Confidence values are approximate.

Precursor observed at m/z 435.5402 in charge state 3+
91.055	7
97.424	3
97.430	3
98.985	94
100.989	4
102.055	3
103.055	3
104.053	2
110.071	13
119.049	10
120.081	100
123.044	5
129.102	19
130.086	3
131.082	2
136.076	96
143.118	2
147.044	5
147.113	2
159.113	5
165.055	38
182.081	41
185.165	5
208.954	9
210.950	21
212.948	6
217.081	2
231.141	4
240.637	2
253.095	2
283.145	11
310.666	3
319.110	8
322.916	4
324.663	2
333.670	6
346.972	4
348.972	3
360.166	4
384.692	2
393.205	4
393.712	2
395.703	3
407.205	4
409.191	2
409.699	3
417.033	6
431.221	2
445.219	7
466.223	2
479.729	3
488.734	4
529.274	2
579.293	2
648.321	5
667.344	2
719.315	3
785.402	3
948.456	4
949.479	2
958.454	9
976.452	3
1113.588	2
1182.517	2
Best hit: YFHDRVASFY
Estimated probability: 0.99
Modified residues: none; Formula: C63H81N15O16; Calculated mass: 1303.5986 Da; Mass error: +0.2 ppm; Bond coverage: 5 of 9; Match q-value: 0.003; Species: Homo sapiens; Observed mass: 1303.599 Da; Order not shown by the fragments: Y1-R5
Ion assignments:
y1 182.081
b5 2+ 360.166
b6 2+ 409.699
b7 2+ 445.219
b8 976.452
b8 2+ 488.734
b8-H2O 958.454
b8-H2O 2+ 479.729
a2 283.145
internal HD 253.095
internal HDR 409.191
imm(H) 110.071
imm(F) 120.081
imm(Y) 136.076

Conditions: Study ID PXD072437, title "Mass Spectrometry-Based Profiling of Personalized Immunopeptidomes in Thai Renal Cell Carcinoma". In terms of species, the sample is from Homo sapiens. Conditions of this sample: material: kidney tumour tissue; clinical group: renal cell carcinoma; extract: HLA class I immunopeptides (W6/32 immunoprecipitation); fraction: 3. No protease was added before measurement. The data come from Q Exactive HF.